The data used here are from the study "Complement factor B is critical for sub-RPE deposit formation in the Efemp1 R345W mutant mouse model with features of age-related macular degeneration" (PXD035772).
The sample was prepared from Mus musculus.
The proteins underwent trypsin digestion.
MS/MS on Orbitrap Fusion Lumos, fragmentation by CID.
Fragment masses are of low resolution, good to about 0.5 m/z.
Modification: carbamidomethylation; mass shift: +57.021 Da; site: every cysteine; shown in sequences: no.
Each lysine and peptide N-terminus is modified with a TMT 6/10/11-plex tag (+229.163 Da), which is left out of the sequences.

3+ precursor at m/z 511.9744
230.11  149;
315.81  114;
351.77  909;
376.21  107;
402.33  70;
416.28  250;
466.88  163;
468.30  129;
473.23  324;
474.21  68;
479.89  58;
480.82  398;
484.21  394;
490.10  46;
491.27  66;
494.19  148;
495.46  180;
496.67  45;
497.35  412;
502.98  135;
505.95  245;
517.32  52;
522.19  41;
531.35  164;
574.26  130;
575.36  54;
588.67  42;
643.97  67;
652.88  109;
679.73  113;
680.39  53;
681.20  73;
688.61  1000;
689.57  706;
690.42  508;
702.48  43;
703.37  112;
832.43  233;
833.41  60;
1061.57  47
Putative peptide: KDEETPK
Chance of being right: 0.99
Mods: only the fixed ones; Molecular formula: C59[13C]12H119N12[15N]3O21; Calculated monoisotopic mass: 1532.9019 Da; Error: -0.3 ppm; Explained intensity: 39%; Bonds covered: 5 of 6; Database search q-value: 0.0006; Taxon: Mus musculus; Residues the ladder does not order: K1-D2
Ions assigned:
351.77,b2(2+)
376.21,y1
416.28,b3(2+)
473.23,y2
480.82,b4(2+)
505.95,parent-H2O(3+)
522.19,b5-H2O(2+)
531.35,b5(2+)
574.26,y3
575.36,y3+i
702.48,b2
703.37,y4
832.43,y5
833.41,y5+i
1061.57,b5